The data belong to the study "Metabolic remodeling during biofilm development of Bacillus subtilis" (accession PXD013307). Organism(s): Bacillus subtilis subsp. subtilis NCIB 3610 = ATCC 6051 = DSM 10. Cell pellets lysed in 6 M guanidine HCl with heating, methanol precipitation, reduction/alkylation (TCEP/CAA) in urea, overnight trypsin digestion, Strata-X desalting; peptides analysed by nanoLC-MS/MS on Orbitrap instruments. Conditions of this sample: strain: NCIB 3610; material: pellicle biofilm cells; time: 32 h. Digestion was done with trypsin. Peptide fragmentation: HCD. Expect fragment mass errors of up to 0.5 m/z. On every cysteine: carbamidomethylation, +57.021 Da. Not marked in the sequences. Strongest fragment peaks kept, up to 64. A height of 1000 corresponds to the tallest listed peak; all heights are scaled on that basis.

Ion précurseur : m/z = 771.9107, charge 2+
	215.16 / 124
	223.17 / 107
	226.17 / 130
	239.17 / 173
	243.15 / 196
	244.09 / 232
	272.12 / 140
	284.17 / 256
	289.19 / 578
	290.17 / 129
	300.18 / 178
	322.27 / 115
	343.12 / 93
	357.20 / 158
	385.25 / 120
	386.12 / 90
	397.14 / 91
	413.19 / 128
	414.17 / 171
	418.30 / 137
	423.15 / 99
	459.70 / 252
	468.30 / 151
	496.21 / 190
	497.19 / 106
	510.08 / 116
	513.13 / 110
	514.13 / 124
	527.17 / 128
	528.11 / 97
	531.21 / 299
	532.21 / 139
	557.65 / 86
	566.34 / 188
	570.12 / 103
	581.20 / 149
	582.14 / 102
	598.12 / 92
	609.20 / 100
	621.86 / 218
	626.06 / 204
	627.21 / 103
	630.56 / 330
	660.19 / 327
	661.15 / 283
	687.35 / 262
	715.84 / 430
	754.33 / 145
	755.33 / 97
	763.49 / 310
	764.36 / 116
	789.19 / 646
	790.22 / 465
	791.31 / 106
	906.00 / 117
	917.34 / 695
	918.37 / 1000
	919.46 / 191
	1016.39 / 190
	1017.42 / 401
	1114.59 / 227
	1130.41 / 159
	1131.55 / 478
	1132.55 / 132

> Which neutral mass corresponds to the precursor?
The value is 1541.807 Da, the product of (m/z − 1.00728) and 2.

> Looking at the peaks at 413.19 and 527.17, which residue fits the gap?
The residue matching the gap of 113.98 is asparagine (N), residue mass 114.04.

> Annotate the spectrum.
289.19 → y2
418.30 → y3
531.21 → y4
660.19 → y5
789.19 → y6
917.34 → y7
1016.39 → y8
1130.41 → y9
630.56 → y10^2
715.84 → y12^2
284.17 → b3
413.19 → b4
527.17 → b5
626.06 → b6
754.33 → b7
272.12 → y2-NH3
513.13 → y4-H2O
514.13 → y4-NH3
510.08 → b5-NH3
609.20 → b6-NH3
385.25 → a4
532.21 → y4+i
627.21 → b6+i

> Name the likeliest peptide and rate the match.
  LGLENVKEELENR - 99%